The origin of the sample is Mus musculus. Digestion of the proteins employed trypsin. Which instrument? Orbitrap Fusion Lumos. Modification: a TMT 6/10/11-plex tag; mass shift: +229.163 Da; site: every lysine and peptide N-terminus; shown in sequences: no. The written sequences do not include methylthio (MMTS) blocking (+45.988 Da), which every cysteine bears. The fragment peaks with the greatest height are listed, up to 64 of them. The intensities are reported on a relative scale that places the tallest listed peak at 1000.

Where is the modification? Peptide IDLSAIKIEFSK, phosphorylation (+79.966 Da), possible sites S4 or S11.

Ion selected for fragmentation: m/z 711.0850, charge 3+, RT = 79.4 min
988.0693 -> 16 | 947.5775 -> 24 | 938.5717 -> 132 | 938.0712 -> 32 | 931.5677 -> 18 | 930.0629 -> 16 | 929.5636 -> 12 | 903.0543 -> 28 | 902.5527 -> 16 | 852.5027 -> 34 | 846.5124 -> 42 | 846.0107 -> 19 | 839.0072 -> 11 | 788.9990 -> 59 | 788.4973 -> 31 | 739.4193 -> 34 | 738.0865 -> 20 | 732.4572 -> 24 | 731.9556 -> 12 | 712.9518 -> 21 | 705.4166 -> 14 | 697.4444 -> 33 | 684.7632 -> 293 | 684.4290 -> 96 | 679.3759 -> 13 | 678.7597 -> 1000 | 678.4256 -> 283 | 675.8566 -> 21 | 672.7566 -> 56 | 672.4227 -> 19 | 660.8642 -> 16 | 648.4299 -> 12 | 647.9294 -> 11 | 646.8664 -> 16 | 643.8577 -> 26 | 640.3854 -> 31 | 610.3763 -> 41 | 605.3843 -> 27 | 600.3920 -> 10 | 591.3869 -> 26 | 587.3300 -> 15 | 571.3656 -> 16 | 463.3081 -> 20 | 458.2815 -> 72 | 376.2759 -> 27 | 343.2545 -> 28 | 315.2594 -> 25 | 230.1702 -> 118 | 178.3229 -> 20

y3 at 610.3763, y4 at 739.4193 and y5 at 852.5027: consistent with S4, not with S11. S4 carries the modification: IDLS[+79.9663]AIKIEFSK.

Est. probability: 99%
Peak identities:
376.28  y1
463.31  y2
610.38  y3
739.42  y4
852.50  y5
605.38  y6^2
697.44  y8^2
343.25  b1
458.28  b2
571.37  b3
731.96  y9-98^2
788.50  y10-98^2
846.01  y11-98^2
591.39  b7-98^2
647.93  b8-98^2
315.26  a1
678.43  precursor-98^3
600.39  internal-KIE
230.17  whole tag
648.43  b8-98^2+i